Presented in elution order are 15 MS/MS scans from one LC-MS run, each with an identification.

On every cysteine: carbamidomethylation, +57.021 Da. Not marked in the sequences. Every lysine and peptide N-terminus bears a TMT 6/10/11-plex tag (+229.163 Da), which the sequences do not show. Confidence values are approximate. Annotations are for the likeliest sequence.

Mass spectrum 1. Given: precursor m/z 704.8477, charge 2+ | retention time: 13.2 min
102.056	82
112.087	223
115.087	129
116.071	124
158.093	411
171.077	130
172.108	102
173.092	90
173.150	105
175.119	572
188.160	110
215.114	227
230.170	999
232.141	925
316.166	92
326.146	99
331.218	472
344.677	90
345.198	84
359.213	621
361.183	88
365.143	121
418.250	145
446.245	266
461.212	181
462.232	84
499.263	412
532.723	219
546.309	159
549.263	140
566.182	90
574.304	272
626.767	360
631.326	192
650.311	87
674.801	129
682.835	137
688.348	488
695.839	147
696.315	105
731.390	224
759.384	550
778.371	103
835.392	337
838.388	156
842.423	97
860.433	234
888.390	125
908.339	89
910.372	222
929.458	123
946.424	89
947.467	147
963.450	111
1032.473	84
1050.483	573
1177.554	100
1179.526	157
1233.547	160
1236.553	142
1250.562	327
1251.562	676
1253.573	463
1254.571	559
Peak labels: 175.119 [y1], 232.141 [y2], 361.183 [y3], 462.232 [y4], 549.263 [y5], 650.311 [y6], 778.371 [y8], 835.392 [y9], 963.450 [y10], 1050.483 [y11], 359.213 [b1], 446.245 [b2], 574.304 [b3], 631.326 [b4], 688.348 [b5], 759.384 [b6], 860.433 [b7], 947.467 [b8], 1177.554 [b10], 158.093 [y1-NH3], 215.114 [y2-NH3], 946.424 [y10-NH3], 1032.473 [y11-H2O], 842.423 [b7-H2O], 929.458 [b8-H2O], 331.218 [a1], 418.250 [a2], 546.309 [a3], 731.390 [a6], 695.839 [p-H2O++], 173.092 [internal AT], 102.056 [imm(E)], 112.087 [imm(R-NH3)], 230.170 [tag ion]
Shortlist:
1. ESQGGATSTEGR, probability 0.99
Calculated monoisotopic mass: 1407.6793 Da

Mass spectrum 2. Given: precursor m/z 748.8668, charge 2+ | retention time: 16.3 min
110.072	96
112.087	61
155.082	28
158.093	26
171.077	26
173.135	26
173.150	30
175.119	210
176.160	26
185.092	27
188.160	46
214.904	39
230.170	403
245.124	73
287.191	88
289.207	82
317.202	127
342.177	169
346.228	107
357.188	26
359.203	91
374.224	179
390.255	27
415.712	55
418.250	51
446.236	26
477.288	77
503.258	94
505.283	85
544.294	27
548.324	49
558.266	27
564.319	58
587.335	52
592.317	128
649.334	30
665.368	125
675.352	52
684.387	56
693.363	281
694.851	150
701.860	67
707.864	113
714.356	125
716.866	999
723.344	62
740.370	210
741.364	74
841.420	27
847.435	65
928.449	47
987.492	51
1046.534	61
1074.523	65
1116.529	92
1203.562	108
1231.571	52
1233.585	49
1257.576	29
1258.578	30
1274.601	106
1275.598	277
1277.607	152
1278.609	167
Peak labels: 175.119 [y1], 359.203 [y3], 446.236 [y4], 503.258 [y5], 317.202 [b1], 418.250 [b2], 505.283 [b3], 592.317 [b4], 693.363 [b5], 847.435 [b7], 158.093 [y1-NH3], 245.124 [y2-NH3], 342.177 [y3-NH3], 740.370 [y8-CH4SO], 841.420 [y9-CH4SO], 928.449 [y10-CH4SO], 1116.529 [y12-CH4SO], 675.352 [b5-H2O], 987.492 [b9-CH4SO], 1074.523 [b10-CH4SO], 289.207 [a1], 390.255 [a2], 477.288 [a3], 564.319 [a4], 665.368 [a5], 716.866 [p-CH4SO++], 112.087 [imm(R-NH3)], 230.170 [tag ion]
Shortlist:
1. STSSTPGM(+15.99)GSPSR, probability 0.99
Calculated monoisotopic mass: 1495.7140 Da

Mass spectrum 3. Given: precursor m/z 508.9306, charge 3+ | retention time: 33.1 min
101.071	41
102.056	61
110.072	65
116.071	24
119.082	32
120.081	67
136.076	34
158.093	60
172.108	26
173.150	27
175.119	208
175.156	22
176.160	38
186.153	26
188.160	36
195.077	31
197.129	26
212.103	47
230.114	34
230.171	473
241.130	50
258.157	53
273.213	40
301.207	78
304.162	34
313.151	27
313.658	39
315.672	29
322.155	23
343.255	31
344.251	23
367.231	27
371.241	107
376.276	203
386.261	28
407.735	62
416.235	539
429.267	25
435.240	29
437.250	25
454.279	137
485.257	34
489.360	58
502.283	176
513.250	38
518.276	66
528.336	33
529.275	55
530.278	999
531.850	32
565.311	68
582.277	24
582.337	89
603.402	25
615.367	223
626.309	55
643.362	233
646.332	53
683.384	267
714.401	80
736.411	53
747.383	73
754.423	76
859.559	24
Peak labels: 175.119 [y1], 322.155 [y2], 435.240 [y3], 582.277 [y4], 301.207 [b1], 416.235 [b2], 530.278 [b3], 643.362 [b4], 714.401 [b5], 158.093 [y1-NH3], 258.157 [y2-CH4SO], 371.241 [y3-CH4SO], 518.276 [y4-CH4SO], 646.332 [y5-CH4SO], 747.383 [y6-CH4SO], 513.250 [b3-NH3], 273.213 [a1], 502.283 [a3], 615.367 [a4], 212.103 [internal TQ-H2O], 230.114 [internal TQ], 101.071 [imm(Q)], 230.171 [tag ion]
Shortlist:
1. ADNLATQM(+15.99)LM(+15.99)R, probability 0.99
Calculated monoisotopic mass: 1523.7639 Da

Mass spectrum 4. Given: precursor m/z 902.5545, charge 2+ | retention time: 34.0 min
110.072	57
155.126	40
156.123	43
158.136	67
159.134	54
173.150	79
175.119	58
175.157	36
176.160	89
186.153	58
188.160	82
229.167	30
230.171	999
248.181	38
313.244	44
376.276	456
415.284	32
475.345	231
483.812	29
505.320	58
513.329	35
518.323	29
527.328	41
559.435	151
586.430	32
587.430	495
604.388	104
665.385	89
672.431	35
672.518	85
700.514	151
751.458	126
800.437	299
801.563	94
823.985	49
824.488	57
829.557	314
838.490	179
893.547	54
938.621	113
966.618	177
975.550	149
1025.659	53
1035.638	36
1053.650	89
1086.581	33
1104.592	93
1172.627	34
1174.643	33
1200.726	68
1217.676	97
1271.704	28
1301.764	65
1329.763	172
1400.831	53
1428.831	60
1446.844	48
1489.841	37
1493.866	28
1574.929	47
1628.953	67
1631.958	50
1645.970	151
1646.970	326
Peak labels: 376.276 [y1], 475.345 [y2], 604.388 [y3], 751.458 [y4], 838.490 [y5], 975.550 [y6], 1104.592 [y7], 1217.676 [y8], 587.430 [b1], 700.514 [b2], 829.557 [b3], 966.618 [b4], 483.812 [b4++], 1053.650 [b5], 527.328 [b5++], 1200.726 [b6], 1329.763 [b7], 665.385 [b7++], 1428.831 [b8], 1086.581 [y7-H2O], 1035.638 [b5-H2O], 518.323 [b5-H2O++], 559.435 [a1], 672.518 [a2], 801.563 [a3], 938.621 [a4], 1025.659 [a5], 1301.764 [a7], 1400.831 [a8], 893.547 [p-H2O++], 110.072 [imm(H)], 230.171 [tag ion]
Shortlist:
1. KIEHSFEVK, probability 0.99
Calculated monoisotopic mass: 1803.0863 Da

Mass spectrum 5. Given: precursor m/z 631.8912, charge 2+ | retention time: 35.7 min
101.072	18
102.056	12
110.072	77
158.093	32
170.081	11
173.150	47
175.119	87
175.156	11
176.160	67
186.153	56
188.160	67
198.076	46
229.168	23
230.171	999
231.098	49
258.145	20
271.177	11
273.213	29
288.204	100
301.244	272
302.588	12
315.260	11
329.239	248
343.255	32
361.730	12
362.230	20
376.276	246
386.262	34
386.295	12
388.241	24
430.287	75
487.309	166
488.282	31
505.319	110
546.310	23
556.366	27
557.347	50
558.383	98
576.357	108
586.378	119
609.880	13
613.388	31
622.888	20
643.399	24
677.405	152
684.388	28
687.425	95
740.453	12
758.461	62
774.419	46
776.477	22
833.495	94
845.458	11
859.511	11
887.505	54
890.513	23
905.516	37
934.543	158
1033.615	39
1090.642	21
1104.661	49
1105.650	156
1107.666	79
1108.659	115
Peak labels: 376.276 [y1], 505.319 [y2], 576.357 [y3], 677.405 [y4], 776.477 [y5], 833.495 [y6], 934.543 [y7], 329.239 [b1], 430.287 [b2], 487.309 [b3], 586.378 [b4], 687.425 [b5], 758.461 [b6], 887.505 [b7], 740.453 [b6-H2O], 301.244 [a1], 558.383 [a4], 859.511 [a7], 622.888 [p-H2O++], 258.145 [internal TGV], 102.056 [imm(E)], 230.171 [tag ion]
Shortlist:
1. VTGVTAEK, probability 0.99
Calculated monoisotopic mass: 1261.7647 Da

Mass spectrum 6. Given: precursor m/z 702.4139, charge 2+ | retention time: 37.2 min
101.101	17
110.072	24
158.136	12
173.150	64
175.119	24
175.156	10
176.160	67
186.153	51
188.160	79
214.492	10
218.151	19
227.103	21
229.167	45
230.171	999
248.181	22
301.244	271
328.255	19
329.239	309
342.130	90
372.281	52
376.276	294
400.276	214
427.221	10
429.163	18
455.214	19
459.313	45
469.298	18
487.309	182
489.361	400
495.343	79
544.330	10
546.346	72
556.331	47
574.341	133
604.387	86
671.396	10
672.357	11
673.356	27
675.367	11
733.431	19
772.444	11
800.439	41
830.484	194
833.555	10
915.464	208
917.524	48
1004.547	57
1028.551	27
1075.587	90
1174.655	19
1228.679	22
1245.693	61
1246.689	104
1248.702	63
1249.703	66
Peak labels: 376.276 [y1], 489.361 [y2], 604.387 [y3], 733.431 [y4], 830.484 [y5], 917.524 [y6], 1004.547 [y7], 1075.587 [y8], 329.239 [b1], 400.276 [b2], 487.309 [b3], 574.341 [b4], 671.396 [b5], 800.439 [b6], 915.464 [b7], 1028.551 [b8], 469.298 [b3-H2O], 556.331 [b4-H2O], 301.244 [a1], 372.281 [a2], 459.313 [a3], 546.346 [a4], 772.444 [a6], 227.103 [internal PE], 342.130 [internal PED], 429.163 [internal SPED], 455.214 [internal PEDL], 230.171 [tag ion]
Shortlist:
1. VASSPEDLK, probability 0.99
Calculated monoisotopic mass: 1402.8073 Da

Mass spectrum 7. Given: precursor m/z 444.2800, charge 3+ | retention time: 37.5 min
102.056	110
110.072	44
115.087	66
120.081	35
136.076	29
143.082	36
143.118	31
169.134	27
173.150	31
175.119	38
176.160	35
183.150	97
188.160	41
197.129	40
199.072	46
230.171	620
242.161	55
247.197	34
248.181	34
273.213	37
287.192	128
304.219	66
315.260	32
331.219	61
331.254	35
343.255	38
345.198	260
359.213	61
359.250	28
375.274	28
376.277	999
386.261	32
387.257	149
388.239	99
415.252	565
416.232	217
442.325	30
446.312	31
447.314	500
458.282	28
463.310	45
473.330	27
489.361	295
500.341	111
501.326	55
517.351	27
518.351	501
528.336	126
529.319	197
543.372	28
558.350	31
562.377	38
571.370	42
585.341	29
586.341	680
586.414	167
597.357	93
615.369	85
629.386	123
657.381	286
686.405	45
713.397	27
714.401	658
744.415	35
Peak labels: 376.277 [y1], 447.314 [y2], 518.351 [y3], 345.198 [b1], 416.232 [b2], 529.319 [b3], 586.341 [b4], 657.381 [b5], 714.401 [b6], 359.250 [y1-NH3], 500.341 [y3-H2O], 388.239 [a2], 501.326 [a3], 558.350 [a4], 629.386 [a5], 686.405 [a6], 115.087 [internal AA-CO], 143.082 [internal AA], 230.171 [tag ion]
Shortlist:
1. DALGAGVAAK, probability 0.90
Calculated monoisotopic mass: 1329.8022 Da

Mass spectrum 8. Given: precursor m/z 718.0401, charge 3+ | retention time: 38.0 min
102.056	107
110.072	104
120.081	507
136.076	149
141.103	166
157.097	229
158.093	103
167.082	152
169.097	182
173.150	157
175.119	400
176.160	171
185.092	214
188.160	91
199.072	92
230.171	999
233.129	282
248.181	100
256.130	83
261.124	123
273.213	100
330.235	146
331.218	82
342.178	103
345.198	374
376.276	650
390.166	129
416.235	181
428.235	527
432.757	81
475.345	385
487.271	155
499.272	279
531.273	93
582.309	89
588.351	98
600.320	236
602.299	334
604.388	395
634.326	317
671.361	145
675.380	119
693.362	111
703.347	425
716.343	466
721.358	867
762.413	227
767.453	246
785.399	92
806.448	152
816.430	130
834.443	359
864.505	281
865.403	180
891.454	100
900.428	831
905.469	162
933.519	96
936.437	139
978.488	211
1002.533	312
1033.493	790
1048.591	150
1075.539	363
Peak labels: 175.119 [y1], 865.403 [y9], 936.437 [y10], 1033.493 [y11], 331.218 [b1], 634.326 [b4], 721.358 [b5], 834.443 [b6], 933.519 [b7], 158.093 [y1-NH3], 342.178 [y3-NH3], 487.271 [b3-H2O], 703.347 [b5-H2O], 816.430 [b6-H2O], 1002.533 [b8-H2O], 693.362 [a5], 806.448 [a6], 256.130 [internal PAS], 102.056 [imm(E)], 230.171 [tag ion]
Shortlist:
1. TSSESIVSVPASSTSGSPSR, probability 0.90
Calculated monoisotopic mass: 2151.0858 Da

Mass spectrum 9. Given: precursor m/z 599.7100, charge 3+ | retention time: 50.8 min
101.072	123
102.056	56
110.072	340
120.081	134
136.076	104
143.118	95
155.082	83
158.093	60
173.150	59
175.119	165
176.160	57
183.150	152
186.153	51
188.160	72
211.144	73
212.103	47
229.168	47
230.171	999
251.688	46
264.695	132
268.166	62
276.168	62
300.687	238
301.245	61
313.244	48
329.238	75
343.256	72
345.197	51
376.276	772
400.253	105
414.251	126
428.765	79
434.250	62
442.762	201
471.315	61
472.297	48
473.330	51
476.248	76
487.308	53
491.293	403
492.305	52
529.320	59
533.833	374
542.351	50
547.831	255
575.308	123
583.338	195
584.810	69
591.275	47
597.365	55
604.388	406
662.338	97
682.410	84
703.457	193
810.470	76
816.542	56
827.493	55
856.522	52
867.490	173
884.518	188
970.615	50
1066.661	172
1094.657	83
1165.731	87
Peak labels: 376.276 [y1], 604.388 [y3], 703.457 [y4], 816.542 [y5], 970.615 [y7], 329.238 [b1], 300.687 [b3++], 827.493 [b5], 414.251 [b5++], 884.518 [b6], 442.762 [b6++], 1094.657 [b8], 547.831 [b8++], 597.365 [b9++], 583.338 [b3-NH3], 682.410 [b4-NH3], 810.470 [b5-NH3], 867.490 [b6-NH3], 434.250 [b6-NH3++], 301.245 [a1], 856.522 [a6], 1066.661 [a8], 155.082 [internal GP], 183.150 [internal PL-CO], 211.144 [internal PL], 268.166 [internal GPL], 101.072 [imm(Q)], 230.171 [tag ion]
Shortlist:
1. VRDVQGPLVLDK, probability 0.99
Calculated monoisotopic mass: 1796.0926 Da
Probable co-eluting peptide: MVDSLQTSLDAETR (3+, m/z 598.98): 175.119 [y1], 276.168 [y2], 476.248 [y4], 575.308 [b3], 591.275 [y5], 662.338 [b4]

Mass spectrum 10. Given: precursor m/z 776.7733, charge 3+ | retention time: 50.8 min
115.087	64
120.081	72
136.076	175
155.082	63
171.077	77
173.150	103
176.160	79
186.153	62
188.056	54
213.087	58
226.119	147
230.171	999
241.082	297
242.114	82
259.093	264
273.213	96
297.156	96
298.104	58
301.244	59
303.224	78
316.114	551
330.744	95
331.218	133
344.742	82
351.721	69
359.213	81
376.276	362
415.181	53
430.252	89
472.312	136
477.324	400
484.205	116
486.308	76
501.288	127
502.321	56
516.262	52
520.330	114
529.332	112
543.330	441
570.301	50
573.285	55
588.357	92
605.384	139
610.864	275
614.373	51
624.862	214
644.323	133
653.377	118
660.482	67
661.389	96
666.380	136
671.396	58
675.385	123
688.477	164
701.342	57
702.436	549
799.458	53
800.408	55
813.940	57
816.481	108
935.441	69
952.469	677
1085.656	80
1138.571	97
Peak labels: 376.276 [y1], 477.324 [y2], 605.384 [y3], 702.436 [y4], 351.721 [y4++], 816.481 [y5], 331.218 [b1], 688.477 [b2], 344.742 [b2++], 486.308 [b4++], 1085.656 [b5], 543.330 [b5++], 624.862 [b6++], 675.385 [b7++], 813.940 [b9++], 588.357 [y3-NH3], 799.458 [y5-NH3], 666.380 [b7-H2O++], 303.224 [a1], 660.482 [a2], 136.076 [imm(Y)], 230.171 [tag ion]
Shortlist:
1. TKPWNYTYNPQTK, probability 0.99
Calculated monoisotopic mass: 2327.2883 Da

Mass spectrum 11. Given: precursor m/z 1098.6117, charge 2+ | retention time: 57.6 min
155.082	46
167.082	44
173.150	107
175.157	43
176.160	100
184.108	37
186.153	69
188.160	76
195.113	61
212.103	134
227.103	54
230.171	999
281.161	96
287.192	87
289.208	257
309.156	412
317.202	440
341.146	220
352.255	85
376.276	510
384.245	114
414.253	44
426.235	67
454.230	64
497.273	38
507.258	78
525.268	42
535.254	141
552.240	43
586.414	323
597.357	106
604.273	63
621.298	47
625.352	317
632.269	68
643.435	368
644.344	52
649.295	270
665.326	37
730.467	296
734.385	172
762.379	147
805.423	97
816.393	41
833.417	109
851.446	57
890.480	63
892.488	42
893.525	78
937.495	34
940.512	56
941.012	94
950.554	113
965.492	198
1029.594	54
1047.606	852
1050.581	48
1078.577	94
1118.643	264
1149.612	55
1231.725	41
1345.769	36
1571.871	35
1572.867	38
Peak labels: 376.276 [y1], 586.414 [y3], 643.435 [y4], 730.467 [y5], 893.525 [y6], 950.554 [y7], 1047.606 [y8], 1118.643 [y9], 1231.725 [y10], 1345.769 [y11], 1571.871 [y13], 940.512 [y16++], 317.202 [b1], 414.253 [b2], 625.352 [b4], 851.446 [b6], 965.492 [b7], 1078.577 [b8], 1149.612 [b9], 1029.594 [y8-H2O], 289.208 [a1], 597.357 [a4], 937.495 [a7], 1050.581 [a8], 155.082 [internal PG], 184.108 [internal PN-CO], 195.113 [internal PP], 212.103 [internal PN], 227.103 [internal PE], 309.156 [internal PPN], 341.146 [internal NPE], 454.230 [internal PENI], 525.268 [internal PENIA], 535.254 [internal PPNPE], 552.240 [internal PNPEN], 649.295 [internal PPNPEN], 665.326 [internal PNPENI], 230.171 [tag ion], 941.012 [y16++ isotope], 1572.867 [y13 isotope]
Shortlist:
1. SPPNPENIAPGYSGPLK, probability 0.99
Calculated monoisotopic mass: 2195.1992 Da

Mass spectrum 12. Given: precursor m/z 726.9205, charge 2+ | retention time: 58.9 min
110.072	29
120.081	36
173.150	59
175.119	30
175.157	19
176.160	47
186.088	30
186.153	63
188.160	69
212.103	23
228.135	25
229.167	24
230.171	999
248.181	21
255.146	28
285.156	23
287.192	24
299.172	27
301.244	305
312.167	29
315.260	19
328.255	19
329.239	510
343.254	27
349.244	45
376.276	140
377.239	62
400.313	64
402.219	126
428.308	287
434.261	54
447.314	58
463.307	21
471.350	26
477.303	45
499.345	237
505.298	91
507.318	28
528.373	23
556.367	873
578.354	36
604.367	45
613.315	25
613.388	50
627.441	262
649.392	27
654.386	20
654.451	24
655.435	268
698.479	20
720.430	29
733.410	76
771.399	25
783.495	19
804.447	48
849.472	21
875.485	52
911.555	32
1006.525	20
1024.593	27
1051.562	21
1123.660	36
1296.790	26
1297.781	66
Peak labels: 376.276 [y1], 447.314 [y2], 578.354 [y3], 649.392 [y4], 720.430 [y5], 849.472 [y6], 377.239 [b1], 434.261 [b2], 505.298 [b3], 604.367 [b4], 733.410 [b5], 804.447 [b6], 875.485 [b7], 1006.525 [b8], 349.244 [a1], 477.303 [a3], 120.081 [imm(F)], 230.171 [tag ion]
Shortlist:
1. FGAVEAAMAK, probability 0.90
Calculated monoisotopic mass: 1451.8212 Da

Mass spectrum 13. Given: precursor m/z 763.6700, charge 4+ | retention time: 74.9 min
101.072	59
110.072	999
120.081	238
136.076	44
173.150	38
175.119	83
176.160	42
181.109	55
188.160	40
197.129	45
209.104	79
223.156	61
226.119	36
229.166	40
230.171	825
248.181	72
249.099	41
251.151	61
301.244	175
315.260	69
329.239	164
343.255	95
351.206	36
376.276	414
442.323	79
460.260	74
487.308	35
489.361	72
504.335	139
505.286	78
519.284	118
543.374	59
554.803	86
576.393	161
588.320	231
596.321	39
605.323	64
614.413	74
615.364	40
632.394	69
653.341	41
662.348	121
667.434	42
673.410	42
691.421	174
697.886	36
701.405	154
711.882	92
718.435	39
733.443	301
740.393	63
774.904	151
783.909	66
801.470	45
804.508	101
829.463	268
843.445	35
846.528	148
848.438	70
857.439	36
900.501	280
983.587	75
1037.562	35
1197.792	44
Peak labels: 376.276 [y1], 504.335 [y2], 632.394 [y3], 733.443 [y4], 846.528 [y5], 983.587 [y6], 460.260 [b2], 588.320 [b3], 701.405 [b4], 829.463 [b5], 900.501 [b6], 1037.562 [b7], 519.284 [b7++], 554.803 [b8++], 605.323 [b9++], 662.348 [b10++], 711.882 [b11++], 740.393 [b12++], 783.909 [b13++], 857.439 [b14++], 487.308 [y2-NH3], 615.364 [y3-NH3], 596.321 [b9-H2O++], 653.341 [b10-H2O++], 774.904 [b13-H2O++], 848.438 [b14-H2O++], 673.410 [a4], 801.470 [a5], 181.109 [internal AH-CO], 209.104 [internal AH], 223.156 [internal HL-CO], 251.151 [internal HL], 101.072 [imm(Q)], 110.072 [imm(H)], 120.081 [imm(F)], 230.171 [tag ion]
Shortlist:
1. TEQLQAHATNVGSFLLEHLTQQK, probability 0.90
Calculated monoisotopic mass: 3050.6555 Da

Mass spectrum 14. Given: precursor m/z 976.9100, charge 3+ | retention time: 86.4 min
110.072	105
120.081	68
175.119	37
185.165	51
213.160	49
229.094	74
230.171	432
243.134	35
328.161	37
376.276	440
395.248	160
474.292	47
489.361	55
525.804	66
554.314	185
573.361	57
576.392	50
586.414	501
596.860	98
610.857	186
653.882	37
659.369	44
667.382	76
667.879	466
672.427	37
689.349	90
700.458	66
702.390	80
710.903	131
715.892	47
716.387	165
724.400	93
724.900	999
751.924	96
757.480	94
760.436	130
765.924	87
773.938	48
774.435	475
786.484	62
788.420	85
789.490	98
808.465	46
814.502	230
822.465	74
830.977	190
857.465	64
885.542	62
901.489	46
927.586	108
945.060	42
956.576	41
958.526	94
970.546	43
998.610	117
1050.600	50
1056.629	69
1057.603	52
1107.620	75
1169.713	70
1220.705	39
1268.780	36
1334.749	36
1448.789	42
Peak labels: 376.276 [y1], 489.361 [y2], 586.414 [y3], 700.458 [y4], 757.480 [y5], 814.502 [y6], 927.586 [y7], 1056.629 [y8], 1169.713 [y9], 1268.780 [y10], 789.490 [b3], 395.248 [b3++], 1050.600 [b5], 525.804 [b5++], 1107.620 [b6], 554.314 [b6++], 1220.705 [b7], 610.857 [b7++], 1334.749 [b8], 667.879 [b8++], 1448.789 [b9], 724.900 [b9++], 774.435 [b10++], 830.977 [b11++], 659.369 [b8-NH3++], 715.892 [b9-H2O++], 716.387 [b9-NH3++], 765.924 [b10-NH3++], 822.465 [b11-NH3++], 185.165 [internal VL-CO], 213.160 [internal VL], 229.094 [internal NN], 243.134 [internal IE], 328.161 [internal NNV], 120.081 [imm(F)], 230.171 [tag ion]
Shortlist:
1. KSDFNGLNNVLVIELGGNPLK, probability 0.99
Calculated monoisotopic mass: 2927.7053 Da
Probable co-eluting peptide: LGCEVLGVSVDSQFTHLAWINTPR (3+, m/z 976.85): 175.119 [y1], 689.349 [b4], 788.420 [b5], 857.465 [y7], 958.526 [b7], 970.546 [y8]

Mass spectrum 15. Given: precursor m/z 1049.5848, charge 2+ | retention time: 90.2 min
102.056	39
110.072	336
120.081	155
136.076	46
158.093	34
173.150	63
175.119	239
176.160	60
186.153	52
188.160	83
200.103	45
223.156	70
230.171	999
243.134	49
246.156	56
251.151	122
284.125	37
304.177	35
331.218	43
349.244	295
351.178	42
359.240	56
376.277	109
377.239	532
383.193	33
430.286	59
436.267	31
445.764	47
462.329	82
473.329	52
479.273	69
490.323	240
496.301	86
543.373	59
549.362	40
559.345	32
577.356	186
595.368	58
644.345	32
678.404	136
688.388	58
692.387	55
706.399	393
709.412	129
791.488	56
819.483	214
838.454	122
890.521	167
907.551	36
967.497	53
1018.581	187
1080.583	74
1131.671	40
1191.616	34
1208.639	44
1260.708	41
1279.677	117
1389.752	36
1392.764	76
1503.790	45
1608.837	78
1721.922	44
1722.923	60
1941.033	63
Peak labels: 175.119 [y1], 246.156 [y2], 359.240 [y3], 496.301 [y4], 595.368 [y5], 709.412 [y6], 838.454 [y7], 967.497 [y8], 1080.583 [y9], 1208.639 [y10], 1279.677 [y11], 1392.764 [y12], 1608.837 [y14], 1721.922 [y15], 377.239 [b1], 490.323 [b2], 577.356 [b3], 706.399 [b4], 819.483 [b5], 890.521 [b6], 1018.581 [b7], 1131.671 [b8], 1260.708 [b9], 1389.752 [b10], 1503.790 [b11], 158.093 [y1-NH3], 479.273 [y4-NH3], 692.387 [y6-NH3], 1191.616 [y10-NH3], 559.345 [b3-H2O], 688.388 [b4-H2O], 349.244 [a1], 462.329 [a2], 549.362 [a3], 678.404 [a4], 791.488 [a5], 200.103 [internal AQ], 223.156 [internal HL-CO], 243.134 [internal EL], 251.151 [internal HL], 351.178 [internal NVH], 102.056 [imm(E)], 110.072 [imm(H)], 120.081 [imm(F)], 230.171 [tag ion], 1722.923 [y15 isotope]
Shortlist:
1. FLSELAQLEENVHLAR, probability 0.99
Calculated monoisotopic mass: 2097.1421 Da

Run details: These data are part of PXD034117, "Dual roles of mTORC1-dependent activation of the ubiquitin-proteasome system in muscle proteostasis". The origin of the sample is Mus musculus. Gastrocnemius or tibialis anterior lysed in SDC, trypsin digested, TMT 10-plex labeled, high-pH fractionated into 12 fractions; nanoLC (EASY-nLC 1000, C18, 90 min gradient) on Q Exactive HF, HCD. Enzyme: trypsin. Instrument used: Q Exactive HF.